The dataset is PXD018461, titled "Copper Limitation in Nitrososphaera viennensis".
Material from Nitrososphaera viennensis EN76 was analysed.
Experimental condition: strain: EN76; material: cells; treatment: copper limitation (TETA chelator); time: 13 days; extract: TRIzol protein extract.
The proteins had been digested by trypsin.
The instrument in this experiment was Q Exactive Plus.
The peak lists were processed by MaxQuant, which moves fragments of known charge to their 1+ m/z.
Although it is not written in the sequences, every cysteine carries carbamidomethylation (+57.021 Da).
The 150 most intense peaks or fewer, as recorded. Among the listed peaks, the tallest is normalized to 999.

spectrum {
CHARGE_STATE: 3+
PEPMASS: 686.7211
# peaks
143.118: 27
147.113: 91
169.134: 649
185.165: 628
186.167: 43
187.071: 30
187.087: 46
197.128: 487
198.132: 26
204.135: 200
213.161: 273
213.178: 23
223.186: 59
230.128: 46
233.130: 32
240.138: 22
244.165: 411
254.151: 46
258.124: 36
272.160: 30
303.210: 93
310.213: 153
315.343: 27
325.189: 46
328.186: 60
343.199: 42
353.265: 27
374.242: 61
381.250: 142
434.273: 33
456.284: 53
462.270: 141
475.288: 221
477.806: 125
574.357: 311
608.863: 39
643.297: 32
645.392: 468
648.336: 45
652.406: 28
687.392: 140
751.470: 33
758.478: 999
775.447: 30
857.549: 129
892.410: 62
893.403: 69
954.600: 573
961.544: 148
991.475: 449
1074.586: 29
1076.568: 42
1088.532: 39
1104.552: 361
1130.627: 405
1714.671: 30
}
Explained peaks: {"758.478": "y8", "169.134": "internal PV-CO", "185.165": "a2", "954.600": "y10", "197.128": "internal PV", "645.392": "y7", "991.475": "b9", "1104.552": "b10", "574.357": "y6", "213.161": "b2", "475.288": "y5", "204.135": "y2", "310.213": "internal IPV", "381.250": "internal PVLA", "462.270": "internal KYGI", "857.549": "y9", "477.806": "y10++", "147.113": "y1", "374.242": "y4", "328.186": "b3", "254.151": "internal AVT-H2O", "186.167": "a2 iso1", "1076.568": "a10", "343.199": "internal AVTA", "643.297": "b6", "187.071": "internal EG", "272.160": "internal AVT", "198.132": "internal PV iso1"}
Ranking:
  LVDEGEKYGIPVLAVTAVGK (99%)
Cleavages seen: 13 of 19; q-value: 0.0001; Source protein: Putative aldolase LsrF (lsrF, A0A060HEH8); Protein's organism: Nitrososphaera viennensis; Precursor neutral mass: 2057.141 Da; Order taken from the database: L1-V2, E4-E6, K7-G9, A17-V18